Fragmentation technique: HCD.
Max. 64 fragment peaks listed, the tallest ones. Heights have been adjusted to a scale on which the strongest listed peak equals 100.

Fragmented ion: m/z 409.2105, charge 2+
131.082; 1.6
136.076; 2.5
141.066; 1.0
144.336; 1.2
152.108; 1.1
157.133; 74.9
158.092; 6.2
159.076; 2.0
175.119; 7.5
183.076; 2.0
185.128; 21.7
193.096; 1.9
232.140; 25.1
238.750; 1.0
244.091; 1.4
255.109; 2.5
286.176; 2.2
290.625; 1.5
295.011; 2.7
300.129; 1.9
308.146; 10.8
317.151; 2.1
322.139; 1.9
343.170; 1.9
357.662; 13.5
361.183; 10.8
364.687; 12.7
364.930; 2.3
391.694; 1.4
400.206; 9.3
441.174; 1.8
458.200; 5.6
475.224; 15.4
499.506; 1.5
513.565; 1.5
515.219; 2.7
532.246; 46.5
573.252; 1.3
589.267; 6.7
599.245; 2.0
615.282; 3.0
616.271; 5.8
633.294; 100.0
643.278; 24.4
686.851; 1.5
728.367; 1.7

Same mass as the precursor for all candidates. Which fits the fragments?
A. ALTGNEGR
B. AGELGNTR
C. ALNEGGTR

ALTGNEGR, labeled A.

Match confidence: 0.99
Assignments:
ion	m/z
int TG-CO	131.082
int TG-H2O	141.066
a2+	157.133
y1-NH3+	158.092
int TG	159.076
y1+	175.119
b2+	185.128
y2+	232.140
int NE	244.091
b3+	286.176
y6-H2O++	308.146
y6++	317.151
y3-H2O+	343.170
y3+	361.183
y7-H2O++	364.687
precursor-H2O++	400.206
y4-NH3+	458.200
y4+	475.224
y5-NH3+	515.219
y5+	532.246
y6-H2O+	615.282
y6-NH3+	616.271
y6+	633.294
y7-H2O+	728.367